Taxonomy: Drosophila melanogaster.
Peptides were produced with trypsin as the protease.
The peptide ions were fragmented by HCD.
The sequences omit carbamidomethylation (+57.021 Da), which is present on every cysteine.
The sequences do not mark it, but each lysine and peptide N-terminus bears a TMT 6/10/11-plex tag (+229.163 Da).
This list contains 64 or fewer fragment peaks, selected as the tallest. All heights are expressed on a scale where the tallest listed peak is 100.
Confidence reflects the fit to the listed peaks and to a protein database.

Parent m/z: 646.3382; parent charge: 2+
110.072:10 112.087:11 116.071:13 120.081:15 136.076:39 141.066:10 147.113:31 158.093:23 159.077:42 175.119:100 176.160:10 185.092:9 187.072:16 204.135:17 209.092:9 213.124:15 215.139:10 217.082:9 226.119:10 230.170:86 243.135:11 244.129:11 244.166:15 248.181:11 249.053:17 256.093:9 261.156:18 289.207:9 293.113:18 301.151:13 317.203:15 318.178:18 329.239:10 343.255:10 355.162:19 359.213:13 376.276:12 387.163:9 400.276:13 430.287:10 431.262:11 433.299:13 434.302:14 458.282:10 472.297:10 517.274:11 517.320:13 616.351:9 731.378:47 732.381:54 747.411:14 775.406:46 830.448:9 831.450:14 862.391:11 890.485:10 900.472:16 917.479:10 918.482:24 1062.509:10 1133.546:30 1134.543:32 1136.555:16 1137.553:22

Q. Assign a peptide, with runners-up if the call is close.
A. SLSEEINDR [secure]

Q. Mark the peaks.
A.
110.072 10 ?
112.087 11 immonium R-NH3
116.071 13 ?
120.081 15 ?
136.076 39 ?
141.066 10 ?
147.113 31 ?
158.093 23 y1-NH3
159.077 42 ?
175.119 100 y1
176.160 10 ?
185.092 9 ?
187.072 16 ?
204.135 17 ?
209.092 9 ?
213.124 15 ?
215.139 10 ?
217.082 9 ?
226.119 10 ?
230.170 86 tag ion
243.135 11 ?
244.129 11 ?
244.166 15 ?
248.181 11 ?
249.053 17 ?
256.093 9 ?
261.156 18 ?
289.207 9 a1
293.113 18 ?
301.151 13 ?
317.203 15 b1
318.178 18 ?
329.239 10 ?
343.255 10 ?
355.162 19 ?
359.213 13 ?
376.276 12 ?
387.163 9 y3-NH3
400.276 13 ?
430.287 10 b2
431.262 11 ?
433.299 13 ?
434.302 14 ?
458.282 10 ?
472.297 10 ?
517.274 11 y4
517.320 13 b3
616.351 9 ?
731.378 47 ?
732.381 54 ?
747.411 14 a5
775.406 46 b5
830.448 9 ?
831.450 14 ?
862.391 11 y7
890.485 10 ?
900.472 16 ?
917.479 10 ?
918.482 24 ?
1062.509 10 ?
1133.546 30 ?
1134.543 32 ?
1136.555 16 ?
1137.553 22 ?

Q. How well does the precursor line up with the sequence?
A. The theoretical m/z is 646.3382, which gives an error of 0.0 ppm.

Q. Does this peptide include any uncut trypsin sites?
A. Zero.

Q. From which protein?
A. LMBR1 domain-containing protein 2 homolog (CG8135, Q8MRQ4), residues 650 to 658.

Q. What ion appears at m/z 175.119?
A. Ion: y1. m/z: 175.119. Corresponds to the last residue (R), charge 1+.